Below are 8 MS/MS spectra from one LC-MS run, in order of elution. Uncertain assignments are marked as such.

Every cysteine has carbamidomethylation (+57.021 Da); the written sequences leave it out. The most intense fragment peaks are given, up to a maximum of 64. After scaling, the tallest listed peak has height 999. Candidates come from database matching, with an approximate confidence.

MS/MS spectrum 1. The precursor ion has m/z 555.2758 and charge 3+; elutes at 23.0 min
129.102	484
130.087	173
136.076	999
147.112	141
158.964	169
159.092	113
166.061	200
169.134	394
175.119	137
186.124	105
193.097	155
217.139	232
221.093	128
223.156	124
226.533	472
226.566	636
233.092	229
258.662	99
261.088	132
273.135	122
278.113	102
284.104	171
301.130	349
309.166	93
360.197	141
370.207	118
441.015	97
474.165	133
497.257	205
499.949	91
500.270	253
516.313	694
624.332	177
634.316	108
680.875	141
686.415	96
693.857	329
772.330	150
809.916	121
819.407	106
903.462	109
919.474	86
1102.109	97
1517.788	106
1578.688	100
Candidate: YNPGGM[Oxidation]DAGVAVPGSKK
Match probability: 90%
Modifications: oxidation on M6
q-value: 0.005
Annotated peaks: 147.11 y1 +K, 516.31 y5, 258.66 y5(2+), 686.42 y7 +AV, 693.86 y15(2+), 278.11 b2 +YN, 129.10 y1-18, 130.09 y1-17, 261.09 b2-17, 370.21 PGSK internal, 474.17 PGGM[Oxidation]D internal, 136.08 imm. Y

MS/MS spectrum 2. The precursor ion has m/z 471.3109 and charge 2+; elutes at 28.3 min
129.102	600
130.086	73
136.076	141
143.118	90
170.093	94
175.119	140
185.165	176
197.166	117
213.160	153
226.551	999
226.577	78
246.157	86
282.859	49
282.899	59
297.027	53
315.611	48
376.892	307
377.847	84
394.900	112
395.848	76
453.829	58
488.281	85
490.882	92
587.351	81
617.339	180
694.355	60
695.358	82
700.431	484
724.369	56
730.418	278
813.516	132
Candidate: KILVLEAR
Match probability: 99%
Modifications: none
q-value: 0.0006
Annotated peaks: 175.12 y1 +R, 246.16 y2 +A, 488.28 y4 +LE, 587.35 y5 +V, 700.43 y6 +L, 813.52 y7 +I

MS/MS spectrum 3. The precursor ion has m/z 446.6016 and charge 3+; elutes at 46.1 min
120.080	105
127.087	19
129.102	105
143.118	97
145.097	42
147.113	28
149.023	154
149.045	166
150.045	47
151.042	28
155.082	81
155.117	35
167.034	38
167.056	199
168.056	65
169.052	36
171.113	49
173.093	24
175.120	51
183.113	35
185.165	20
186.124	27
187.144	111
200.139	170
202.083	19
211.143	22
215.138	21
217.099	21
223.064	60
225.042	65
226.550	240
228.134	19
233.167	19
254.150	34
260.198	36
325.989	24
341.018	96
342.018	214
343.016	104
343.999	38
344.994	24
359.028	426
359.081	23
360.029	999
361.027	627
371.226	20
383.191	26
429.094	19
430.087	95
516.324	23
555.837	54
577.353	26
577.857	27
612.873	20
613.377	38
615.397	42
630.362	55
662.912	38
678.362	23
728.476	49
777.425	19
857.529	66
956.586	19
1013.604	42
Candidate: NLPGVEIVNVKR
Match probability: 90%
Modifications: none
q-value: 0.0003
Annotated peaks: 175.12 y1 +R, 516.32 y4 +NVK, 615.40 y5 +V, 728.48 y6 +I, 857.53 y7 +E, 956.59 y8 +V, 1013.60 y9 +G, 555.84 y10(2+) +P, 228.13 b2 +NL, 200.14 a2

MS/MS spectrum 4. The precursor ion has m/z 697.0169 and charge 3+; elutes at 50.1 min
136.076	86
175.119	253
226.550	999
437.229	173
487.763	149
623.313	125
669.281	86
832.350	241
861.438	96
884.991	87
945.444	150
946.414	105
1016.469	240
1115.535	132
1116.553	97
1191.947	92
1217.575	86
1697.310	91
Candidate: TAHELALHTVAIYSYEDR
Match probability: 90%
Modifications: none
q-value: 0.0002
Annotated peaks: 175.12 y1 +R, 669.28 y5, 832.35 y6 +Y, 945.44 y7 +I, 1016.47 y8 +A, 1115.54 y9 +V, 623.31 b6, 437.23 b8(2+) +LH, 487.76 b9(2+) +T, 136.08 imm. Y

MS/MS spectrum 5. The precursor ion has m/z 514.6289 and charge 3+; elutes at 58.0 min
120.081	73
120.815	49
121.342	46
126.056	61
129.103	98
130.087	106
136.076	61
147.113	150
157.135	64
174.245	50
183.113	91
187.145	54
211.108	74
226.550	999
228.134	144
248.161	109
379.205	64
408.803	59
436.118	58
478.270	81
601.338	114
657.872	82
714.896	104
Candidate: LNLPREELVVMTK
Match probability: 99%
Modifications: none
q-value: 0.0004
Annotated peaks: 147.11 y1 +K, 248.16 y2 +T, 379.21 y3 +M, 478.27 y4 +V, 601.34 y10(2+), 657.87 y11(2+) +L, 714.90 y12(2+) +N, 228.13 b2 +LN, 129.10 y1-18, 130.09 y1-17, 211.11 b2-17

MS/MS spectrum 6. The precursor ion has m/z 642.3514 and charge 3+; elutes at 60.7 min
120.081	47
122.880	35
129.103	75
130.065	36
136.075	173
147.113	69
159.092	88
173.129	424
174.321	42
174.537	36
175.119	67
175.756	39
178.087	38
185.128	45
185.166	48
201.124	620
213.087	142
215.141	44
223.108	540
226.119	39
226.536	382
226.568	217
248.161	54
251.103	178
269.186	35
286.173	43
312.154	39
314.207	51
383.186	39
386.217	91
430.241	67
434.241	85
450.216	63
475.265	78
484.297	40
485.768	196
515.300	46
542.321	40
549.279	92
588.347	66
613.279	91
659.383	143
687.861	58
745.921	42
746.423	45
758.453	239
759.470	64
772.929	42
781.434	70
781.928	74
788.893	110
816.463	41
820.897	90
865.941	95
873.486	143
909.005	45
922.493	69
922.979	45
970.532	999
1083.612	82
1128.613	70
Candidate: SYIATASQDKTVLIWTK
Match probability: 90%
Modifications: none
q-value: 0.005
Annotated peaks: 147.11 y1 +K, 248.16 y2 +T, 434.24 y3 +W, 759.47 y6 +VLI, 745.92 y13(2+), 781.43 y14(2+) +A, 251.10 b2 +SY, 129.10 y1-18, 772.93 y14-17(2+), 223.11 a2, 136.08 imm. Y, 159.09 imm. W, 746.42 y13(2+) M+1
Further peaks fit a co-eluting peptide: TVIPDVAINSVR, charge 2, m/z 642.37; its peaks: 175.12 y1, 201.12 b2, 314.21 b3, 475.27 y4, 588.35 y5, 659.38 y6, 758.45 y7, 873.49 y8, 970.53 y9, 1083.61 y10

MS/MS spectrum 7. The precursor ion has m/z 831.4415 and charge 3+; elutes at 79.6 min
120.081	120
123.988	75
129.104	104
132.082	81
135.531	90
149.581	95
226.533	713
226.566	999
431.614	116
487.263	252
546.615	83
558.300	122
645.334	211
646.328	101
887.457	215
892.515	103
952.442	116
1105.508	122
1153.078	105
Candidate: KLTTSLTFPSPITSMELSAPTNR
Match probability: 60%
Annotated peaks: 487.26 y4, 558.30 y5 +A, 645.33 y6 +S, 887.46 y8 +EL, 892.52 b8, 120.08 imm. F

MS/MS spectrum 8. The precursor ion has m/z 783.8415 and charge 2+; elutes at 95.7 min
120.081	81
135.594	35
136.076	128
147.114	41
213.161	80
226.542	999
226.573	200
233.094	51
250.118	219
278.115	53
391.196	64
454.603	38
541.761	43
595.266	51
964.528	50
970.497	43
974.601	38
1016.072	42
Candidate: NYLDGFFDGFDEK
Match probability: 90%
Modifications: none
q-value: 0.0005
Annotated peaks: 147.11 y1 +K, 595.27 y5, 278.12 b2 +NY, 391.20 b3 +L, 250.12 a2, 120.08 imm. F, 136.08 imm. Y

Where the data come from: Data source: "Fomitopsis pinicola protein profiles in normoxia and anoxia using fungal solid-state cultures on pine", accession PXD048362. Sample: Fomitopsis pinicola. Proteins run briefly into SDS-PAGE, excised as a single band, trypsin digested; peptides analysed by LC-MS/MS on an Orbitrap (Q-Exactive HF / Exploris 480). The peptides come from proteins digested with trypsin. Acquisition was done on Orbitrap Exploris 480.